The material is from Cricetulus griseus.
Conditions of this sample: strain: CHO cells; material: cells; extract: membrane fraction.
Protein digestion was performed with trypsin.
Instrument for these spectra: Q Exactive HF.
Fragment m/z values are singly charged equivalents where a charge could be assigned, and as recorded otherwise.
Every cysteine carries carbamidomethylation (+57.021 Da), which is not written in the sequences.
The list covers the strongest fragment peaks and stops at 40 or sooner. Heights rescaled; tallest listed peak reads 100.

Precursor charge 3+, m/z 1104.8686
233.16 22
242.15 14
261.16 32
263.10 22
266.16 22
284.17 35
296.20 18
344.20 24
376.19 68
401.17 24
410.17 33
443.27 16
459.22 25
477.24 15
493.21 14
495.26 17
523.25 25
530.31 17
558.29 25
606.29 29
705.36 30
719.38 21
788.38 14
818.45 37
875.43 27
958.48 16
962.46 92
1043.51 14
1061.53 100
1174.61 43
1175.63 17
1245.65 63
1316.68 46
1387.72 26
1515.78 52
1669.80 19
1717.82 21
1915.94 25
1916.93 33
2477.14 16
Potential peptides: {"IFDFLTVLQCCPTSDGAAAAIVSSEEFVHK": "confident"}
Elemental formula: C147H226N36O47S2 | Calculated monoisotopic mass: 3311.5843 Da | Bond coverage: 16 of 29 | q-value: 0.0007
Fragment ions: y2 = 284.17 | y4 = 530.31 | y7 = 875.43 | y8 = 962.46 | y9 = 1061.53 | y10 = 1174.61 | y11 = 1245.65 | y12 = 1316.68 | y13 = 1387.72 | y15 = 1515.78 | y17 = 1717.82 | y19 = 1915.94 | y19++ = 958.48 | y23 = 2477.14 | b2 = 261.16 | b3 = 376.19 | b4 = 523.25 | y2-H2O = 266.16 | y9-H2O = 1043.51 | b6-H2O = 719.38 | b7-H2O = 818.45 | a2 = 233.16 | a4 = 495.26 | LQ internal = 242.15 | FD internal = 263.10 | PTSD internal = 401.17 | FDF internal = 410.17 | DFLT internal = 477.24